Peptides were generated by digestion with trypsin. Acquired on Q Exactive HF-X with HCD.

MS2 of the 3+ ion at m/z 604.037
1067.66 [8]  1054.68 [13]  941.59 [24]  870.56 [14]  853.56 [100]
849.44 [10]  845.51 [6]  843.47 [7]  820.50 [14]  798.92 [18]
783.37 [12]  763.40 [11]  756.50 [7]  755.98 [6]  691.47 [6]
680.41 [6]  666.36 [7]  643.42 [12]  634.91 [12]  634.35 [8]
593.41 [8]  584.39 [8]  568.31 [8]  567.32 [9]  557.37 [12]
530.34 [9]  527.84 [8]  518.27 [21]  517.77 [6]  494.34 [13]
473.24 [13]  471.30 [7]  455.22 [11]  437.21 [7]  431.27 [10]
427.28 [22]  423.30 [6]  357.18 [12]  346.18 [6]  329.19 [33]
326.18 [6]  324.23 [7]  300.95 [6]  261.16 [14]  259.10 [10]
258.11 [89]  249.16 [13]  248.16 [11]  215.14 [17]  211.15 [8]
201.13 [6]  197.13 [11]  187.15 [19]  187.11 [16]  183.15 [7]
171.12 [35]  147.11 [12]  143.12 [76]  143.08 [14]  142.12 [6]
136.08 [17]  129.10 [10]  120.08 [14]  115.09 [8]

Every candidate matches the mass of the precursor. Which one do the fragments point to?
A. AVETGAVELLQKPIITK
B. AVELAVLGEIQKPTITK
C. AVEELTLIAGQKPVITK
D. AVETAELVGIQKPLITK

(C)
Matches among the b and y ions: 5 for A, 5 for B, 12 for C and 5 for D.

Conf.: 99%
Explained peaks: y1-H2O (129.10), a2 (143.12), y1 (147.11), b2 (171.12), y2 (248.16), y9^2 (471.30), y10^2 (527.84), y5 (557.37), y11^2 (584.39), y12^2 (634.91), y14^2 (755.98), y15^2 (820.50), y8 (870.56), y9 (941.59), y10 (1054.68)